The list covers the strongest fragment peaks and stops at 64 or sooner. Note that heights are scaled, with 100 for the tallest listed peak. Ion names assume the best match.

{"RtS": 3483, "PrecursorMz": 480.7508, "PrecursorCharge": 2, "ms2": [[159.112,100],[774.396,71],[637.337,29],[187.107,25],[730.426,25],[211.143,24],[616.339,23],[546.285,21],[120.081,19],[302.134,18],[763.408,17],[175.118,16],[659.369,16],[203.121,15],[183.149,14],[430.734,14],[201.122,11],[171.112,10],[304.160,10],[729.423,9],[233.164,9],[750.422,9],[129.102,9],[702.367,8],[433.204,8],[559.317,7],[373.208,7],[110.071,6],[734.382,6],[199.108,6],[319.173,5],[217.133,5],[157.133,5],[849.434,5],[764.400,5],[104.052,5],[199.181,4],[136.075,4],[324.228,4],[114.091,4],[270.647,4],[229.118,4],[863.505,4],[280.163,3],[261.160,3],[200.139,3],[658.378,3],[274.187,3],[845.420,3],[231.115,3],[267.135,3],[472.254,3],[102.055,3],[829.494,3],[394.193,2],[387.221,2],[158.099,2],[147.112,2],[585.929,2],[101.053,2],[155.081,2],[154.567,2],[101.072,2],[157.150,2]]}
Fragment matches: 175.118 [y1 +R], 304.160 [y2 +E], 433.204 [y3 +E], 546.285 [y4 +L], 659.369 [y5 +I], 774.396 [y6 +D], 187.107 [b2 +SV], 302.134 [b3 +D], 159.112 [a2], 201.122 [internal DI-CO], 229.118 [internal DI], 102.055 [imm E]
Ranking: {"SVDILEER": "confident"}
Modifications: none
Monoisotopic mass: 959.4924 Da
Precursor error: -5.5 ppm
Backbone bonds with an ion: 6 of 7
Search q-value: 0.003
Measured neutral mass: 959.487 Da
Order not shown by the fragments: S1-V2

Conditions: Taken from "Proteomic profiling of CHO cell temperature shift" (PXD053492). This sample is of Cricetulus griseus origin. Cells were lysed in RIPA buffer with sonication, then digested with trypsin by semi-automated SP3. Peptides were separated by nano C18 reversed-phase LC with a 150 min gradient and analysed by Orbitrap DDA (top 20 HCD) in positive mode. Conditions of this sample: strain: CHO-K1 (monoclonal antibody producing); material: cells; medium: SFM-II; treatment: temperature shift to 31 °C. Enzymatic digestion was performed using trypsin. MS2 spectra: HCD, acquired on Orbitrap Eclipse.